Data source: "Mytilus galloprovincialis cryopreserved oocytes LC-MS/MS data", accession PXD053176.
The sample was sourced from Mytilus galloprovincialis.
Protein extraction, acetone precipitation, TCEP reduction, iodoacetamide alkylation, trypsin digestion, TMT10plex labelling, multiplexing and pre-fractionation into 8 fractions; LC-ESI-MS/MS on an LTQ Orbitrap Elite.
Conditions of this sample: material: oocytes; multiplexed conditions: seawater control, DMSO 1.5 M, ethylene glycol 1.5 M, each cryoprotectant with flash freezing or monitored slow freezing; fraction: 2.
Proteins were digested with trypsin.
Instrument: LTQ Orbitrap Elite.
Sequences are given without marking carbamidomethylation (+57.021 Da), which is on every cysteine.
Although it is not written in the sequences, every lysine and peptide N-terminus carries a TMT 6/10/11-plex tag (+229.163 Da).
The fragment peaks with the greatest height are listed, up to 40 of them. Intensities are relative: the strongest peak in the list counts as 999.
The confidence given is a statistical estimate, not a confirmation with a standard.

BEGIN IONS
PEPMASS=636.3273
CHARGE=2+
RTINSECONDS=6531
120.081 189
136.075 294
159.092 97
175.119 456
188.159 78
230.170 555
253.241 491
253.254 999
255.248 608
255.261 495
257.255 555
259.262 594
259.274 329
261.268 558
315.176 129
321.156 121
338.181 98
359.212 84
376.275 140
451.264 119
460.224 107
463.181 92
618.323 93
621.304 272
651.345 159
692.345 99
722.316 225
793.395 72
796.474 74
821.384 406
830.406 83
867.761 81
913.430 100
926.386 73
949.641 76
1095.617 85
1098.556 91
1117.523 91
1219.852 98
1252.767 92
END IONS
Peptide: EFDAELYR
How sure: 99%
Lower-ranked matches: none in contention
PTMs: only the fixed ones
Precursor error: +0.3 ppm
Matched intensity: 33%
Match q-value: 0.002
From protein: DNA replication licensing factor MCM4 (MGAL_10B074001, A0A8B6FTE0)
Residues: 248-255
Observed mass: 1270.640 Da
Peak assignments:
mz,ion
120.08,imm(F)
136.08,imm(Y)
175.12,y_1
230.17,whole tag
321.16,y_2-NH3
338.18,y_2
359.21,b_1
451.26,y_3
463.18,internal FDAE
621.30,b_3
651.35,y_5
692.35,b_4
793.40,a_5
821.38,b_5
913.43,y_7